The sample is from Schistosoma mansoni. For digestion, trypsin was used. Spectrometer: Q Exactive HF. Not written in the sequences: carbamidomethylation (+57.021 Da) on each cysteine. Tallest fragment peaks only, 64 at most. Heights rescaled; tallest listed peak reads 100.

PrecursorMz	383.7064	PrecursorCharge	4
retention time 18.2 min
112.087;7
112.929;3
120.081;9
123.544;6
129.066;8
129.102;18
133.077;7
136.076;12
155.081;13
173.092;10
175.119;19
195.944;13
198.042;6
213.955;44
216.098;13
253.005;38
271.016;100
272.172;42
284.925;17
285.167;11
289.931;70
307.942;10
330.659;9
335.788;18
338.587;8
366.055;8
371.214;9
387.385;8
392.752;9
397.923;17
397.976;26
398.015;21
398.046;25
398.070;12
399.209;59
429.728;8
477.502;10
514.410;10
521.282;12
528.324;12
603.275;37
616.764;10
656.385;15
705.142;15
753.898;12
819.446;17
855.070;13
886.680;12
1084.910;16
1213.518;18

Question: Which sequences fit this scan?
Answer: RQNVSQYQQKPR - 0.99

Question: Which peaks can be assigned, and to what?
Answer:
  175.12 y1+
  272.17 y2+
  528.32 y4+
  656.39 y5+
  819.45 y6+
  285.17 b2+
  399.21 b3+
  371.21 a3+
  112.09 R-NH3 immonium
  136.08 Y immonium

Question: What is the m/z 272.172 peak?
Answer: What appears at m/z 272.172 is y2+, namely the last 2 residues (PR), charge 1+.

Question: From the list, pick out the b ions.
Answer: b2 and b3.